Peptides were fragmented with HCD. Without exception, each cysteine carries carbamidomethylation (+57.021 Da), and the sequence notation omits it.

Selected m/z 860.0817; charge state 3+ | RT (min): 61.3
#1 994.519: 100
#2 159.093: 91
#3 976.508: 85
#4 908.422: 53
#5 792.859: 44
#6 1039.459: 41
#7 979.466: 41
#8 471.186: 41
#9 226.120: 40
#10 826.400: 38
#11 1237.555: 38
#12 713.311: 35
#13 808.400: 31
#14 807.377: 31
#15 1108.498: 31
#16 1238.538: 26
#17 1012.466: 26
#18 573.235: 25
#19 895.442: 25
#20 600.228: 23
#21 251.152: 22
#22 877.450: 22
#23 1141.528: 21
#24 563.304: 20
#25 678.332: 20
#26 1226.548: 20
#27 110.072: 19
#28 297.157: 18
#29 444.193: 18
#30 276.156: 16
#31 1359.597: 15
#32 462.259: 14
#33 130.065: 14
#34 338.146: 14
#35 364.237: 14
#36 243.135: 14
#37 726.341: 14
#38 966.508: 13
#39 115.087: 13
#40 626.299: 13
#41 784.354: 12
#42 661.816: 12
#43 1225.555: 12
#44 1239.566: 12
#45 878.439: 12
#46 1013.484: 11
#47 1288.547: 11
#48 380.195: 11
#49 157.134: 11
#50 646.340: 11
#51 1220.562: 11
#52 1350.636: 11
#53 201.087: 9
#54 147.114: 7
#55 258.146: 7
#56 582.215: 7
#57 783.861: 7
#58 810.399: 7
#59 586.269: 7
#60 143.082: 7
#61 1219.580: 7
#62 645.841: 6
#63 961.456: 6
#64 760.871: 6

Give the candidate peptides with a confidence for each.
ALQLNHMSVPQAM(ox)EWLIEHAED (confidence 99%)

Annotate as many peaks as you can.
- 110.072: H immonium
- 157.134: a2
- 159.093: W immonium
- 201.087: internal-AE
- 226.120: internal-PQ
- 243.135: internal-IE
- 297.157: internal-PQA
- 338.146: internal-EHA
- 380.195: internal-IEH
- 444.193: internal-PQAM(ox)
- 471.186: y4
- 573.235: internal-PQAM(ox)E
- 582.215: y5-H2O
- 600.228: y5
- 645.841: b12++
- 713.311: y6
- 783.861: b14++
- 784.354: y13-NH3++
- 792.859: y13++
- 808.400: b7
- 826.400: y7
- 877.450: b8-H2O
- 895.442: b8
- 976.508: b9-H2O
- 994.519: b9
- 1012.466: y8
- 1141.528: y9
- 1288.547: y10
- 1359.597: y11

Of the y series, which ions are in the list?
y4, y5, y6, y7, y8, y9, y10, y11 and y13.

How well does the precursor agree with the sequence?
The expected m/z is 860.0737, making the error +9.3 ppm.

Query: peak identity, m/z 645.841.
The ion b12++ gives the peak at m/z 645.841; it corresponds to the first 12 residues (ALQLNHMSVPQA), charge 2+.

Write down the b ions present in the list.
b7, b8, b9, b12 and b14.